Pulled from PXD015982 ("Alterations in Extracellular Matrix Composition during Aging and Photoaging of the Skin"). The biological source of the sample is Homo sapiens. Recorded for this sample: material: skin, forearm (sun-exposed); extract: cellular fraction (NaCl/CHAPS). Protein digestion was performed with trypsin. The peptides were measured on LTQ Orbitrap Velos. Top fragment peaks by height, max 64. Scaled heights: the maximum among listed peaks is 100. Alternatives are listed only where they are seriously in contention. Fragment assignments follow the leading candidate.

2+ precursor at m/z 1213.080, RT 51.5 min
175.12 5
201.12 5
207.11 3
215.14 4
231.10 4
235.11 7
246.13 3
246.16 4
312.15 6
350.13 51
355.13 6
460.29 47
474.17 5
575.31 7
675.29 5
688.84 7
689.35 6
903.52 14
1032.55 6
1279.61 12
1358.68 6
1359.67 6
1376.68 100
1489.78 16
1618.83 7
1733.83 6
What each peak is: 175.12 y1 | 201.12 internal SL | 207.11 a2 | 215.14 internal LT | 231.10 internal TE | 235.11 b2 | 246.16 y2 | 350.13 b3 | 460.29 y4 | 575.31 y5 | 675.29 b6-H2O | 688.84 y12^2 | 903.52 y8 | 1358.68 y12-H2O | 1359.67 y12-H2O isotope | 1376.68 y12 | 1489.78 y13
Ranking:
* YADLTEDQLPSC(cam)ESLKDTIAR: 0.99
Modified residues: carbamidomethylation on C12; Chemical formula: C102H165N27O39S; Calculated monoisotopic mass: 2424.1479 Da; Cleavages seen: 9 of 20; Species: Homo sapiens